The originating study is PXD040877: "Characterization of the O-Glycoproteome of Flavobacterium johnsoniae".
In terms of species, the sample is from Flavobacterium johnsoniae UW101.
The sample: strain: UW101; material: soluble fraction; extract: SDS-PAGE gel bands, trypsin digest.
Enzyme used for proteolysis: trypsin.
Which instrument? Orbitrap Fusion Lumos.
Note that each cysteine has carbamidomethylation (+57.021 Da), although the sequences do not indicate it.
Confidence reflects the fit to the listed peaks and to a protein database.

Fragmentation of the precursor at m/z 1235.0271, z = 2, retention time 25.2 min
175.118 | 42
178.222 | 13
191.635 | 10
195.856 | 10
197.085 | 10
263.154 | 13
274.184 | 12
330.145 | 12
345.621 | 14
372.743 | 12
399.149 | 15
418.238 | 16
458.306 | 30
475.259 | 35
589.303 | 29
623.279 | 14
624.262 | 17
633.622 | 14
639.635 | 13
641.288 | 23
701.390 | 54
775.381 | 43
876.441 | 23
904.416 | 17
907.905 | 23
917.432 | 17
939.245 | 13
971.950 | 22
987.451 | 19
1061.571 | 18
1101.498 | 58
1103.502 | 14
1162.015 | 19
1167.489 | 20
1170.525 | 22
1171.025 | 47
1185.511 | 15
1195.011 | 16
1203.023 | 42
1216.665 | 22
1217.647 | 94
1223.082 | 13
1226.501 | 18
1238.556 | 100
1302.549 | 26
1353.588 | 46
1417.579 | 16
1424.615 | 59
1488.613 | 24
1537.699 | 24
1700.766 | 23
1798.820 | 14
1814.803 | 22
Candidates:
- M[Oxidation]AEDKNYLADHNM[Oxidation]EWNGGSVR [99%]
PTMs: oxidation on M1 and oxidation on M13
Molecular formula: C102H153N31O37S2
Calculated monoisotopic mass: 2468.0485 Da
Matched intensity: 55%
Backbone bonds with an ion: 10 of 20
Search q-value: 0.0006
Measured neutral mass: 2468.040 Da
Stretches of unproven order: M1-L8, H11-M13, G18-S19
Fragment annotation:
175.118	y1+
274.184	y2+
418.238	y4+
475.259	y5+
589.303	y6+
775.381	y7+
904.416	y8+
1302.549	y11+
1417.579	y12+
1488.613	y13+
1167.489	b10+
987.451	y9-CH4SO+
1101.498	y10-CH4SO+
1238.556	y11-CH4SO+
1353.588	y12-CH4SO+
1424.615	y13-CH4SO+
1537.699	y14-CH4SO+
1700.766	y15-CH4SO+
1814.803	y16-CH4SO+
399.149	b4-CH4SO+
641.288	b6-CH4SO+
917.432	b8-CH4SO+
1203.023	prec-CH4SO++
1226.501	prec-NH3++